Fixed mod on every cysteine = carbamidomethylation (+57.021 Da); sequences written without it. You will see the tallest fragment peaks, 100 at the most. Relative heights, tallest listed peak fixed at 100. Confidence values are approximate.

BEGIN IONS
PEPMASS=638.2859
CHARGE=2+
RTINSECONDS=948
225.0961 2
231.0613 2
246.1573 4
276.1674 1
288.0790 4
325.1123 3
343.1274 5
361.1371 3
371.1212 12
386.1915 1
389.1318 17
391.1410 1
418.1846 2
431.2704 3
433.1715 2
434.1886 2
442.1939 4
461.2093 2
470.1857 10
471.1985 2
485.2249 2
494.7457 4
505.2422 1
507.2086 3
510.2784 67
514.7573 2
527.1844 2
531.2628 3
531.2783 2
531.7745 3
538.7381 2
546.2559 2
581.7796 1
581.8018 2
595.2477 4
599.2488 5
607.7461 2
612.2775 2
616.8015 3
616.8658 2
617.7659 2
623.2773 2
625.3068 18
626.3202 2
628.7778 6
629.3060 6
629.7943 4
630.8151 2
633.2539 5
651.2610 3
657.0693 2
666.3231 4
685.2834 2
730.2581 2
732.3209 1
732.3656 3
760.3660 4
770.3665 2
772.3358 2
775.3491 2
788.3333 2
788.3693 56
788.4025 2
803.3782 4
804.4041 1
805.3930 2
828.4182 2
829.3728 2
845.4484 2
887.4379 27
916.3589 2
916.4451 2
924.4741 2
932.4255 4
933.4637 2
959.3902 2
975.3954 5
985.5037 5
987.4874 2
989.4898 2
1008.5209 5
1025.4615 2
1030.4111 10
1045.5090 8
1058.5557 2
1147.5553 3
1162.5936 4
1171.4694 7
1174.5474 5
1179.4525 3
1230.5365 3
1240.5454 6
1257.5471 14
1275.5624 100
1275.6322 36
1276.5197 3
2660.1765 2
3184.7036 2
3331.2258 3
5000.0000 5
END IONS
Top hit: DDGTVYDPHTR (0.99)
PTMs: none
Monoisotopic mass: 1274.5527 Da
Intensity explained: 55%
Backbone bonds with an ion: 7 of 10
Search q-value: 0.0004
Fragment matches:
b2: 231.0613
y2: 276.1674
b3: 288.0790
a4: 361.1371
b4-H2O: 371.1212
b4: 389.1318
b5-H2O: 470.1857
y8²⁺: 494.7457
y4: 510.2784
y5: 625.3068
b6-H2O: 633.2539
b6: 651.2610
y6-H2O: 770.3665
y6: 788.3693
y7: 887.4379
y9: 1045.5090
precursor: 1275.5624

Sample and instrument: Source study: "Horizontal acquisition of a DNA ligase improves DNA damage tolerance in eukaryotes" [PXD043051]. Derived from Adineta vaga. Sample conditions: material: whole animal soluble protein extract. Proteolysis was carried out with trypsin. Instrument of acquisition: timsTOF Pro.